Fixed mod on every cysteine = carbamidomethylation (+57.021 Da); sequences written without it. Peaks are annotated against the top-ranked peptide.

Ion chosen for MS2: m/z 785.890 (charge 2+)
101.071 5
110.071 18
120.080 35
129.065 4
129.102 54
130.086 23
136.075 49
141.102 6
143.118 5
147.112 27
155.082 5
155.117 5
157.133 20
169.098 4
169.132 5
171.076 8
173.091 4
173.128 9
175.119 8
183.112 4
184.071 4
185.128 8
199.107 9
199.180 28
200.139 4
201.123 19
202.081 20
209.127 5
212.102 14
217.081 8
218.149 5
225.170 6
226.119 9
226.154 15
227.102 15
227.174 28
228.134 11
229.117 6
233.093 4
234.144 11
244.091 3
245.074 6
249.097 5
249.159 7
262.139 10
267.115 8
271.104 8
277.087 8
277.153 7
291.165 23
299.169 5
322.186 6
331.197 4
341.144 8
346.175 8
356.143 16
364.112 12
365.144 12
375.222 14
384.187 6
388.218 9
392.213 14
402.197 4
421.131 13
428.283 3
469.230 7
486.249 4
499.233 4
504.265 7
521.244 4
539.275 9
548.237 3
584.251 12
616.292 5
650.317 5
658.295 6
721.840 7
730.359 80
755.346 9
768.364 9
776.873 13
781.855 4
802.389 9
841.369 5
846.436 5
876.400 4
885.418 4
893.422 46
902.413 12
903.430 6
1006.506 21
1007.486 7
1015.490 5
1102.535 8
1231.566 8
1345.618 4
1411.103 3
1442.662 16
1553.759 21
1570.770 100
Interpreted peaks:
120.080 F immonium
129.102 y1-H2O
130.086 y1-NH3
147.112 y1
209.127 b2-NH3
226.154 b2
234.144 y2
291.165 y3
322.186 b3-H2O
341.144 internal-PNE
392.213 y4
469.230 b4
539.275 y5
616.292 y11 2+
650.317 y6-H2O
721.840 y13 2+
755.346 y7
776.873 prec-H2O 2+
902.413 y8
1015.490 y9
1102.535 y10
1231.566 y11
1345.618 y12
1442.662 y13
1570.770 prec
Putative IDs: {"KPNESIFSEFTGSK": "very strong"}
PTMs: none
Chemical formula: C70H107N17O24
Monoisotopic mass: 1569.7675 Da
Intensity explained: 35%
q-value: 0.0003
Precursor neutral mass: 1569.765 Da
Stretches of unproven order: S8-E9

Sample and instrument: For digestion, trypsin was used. Spectrometer: Q Exactive. The software merged each recognised isotope cluster into one peak at charge 1.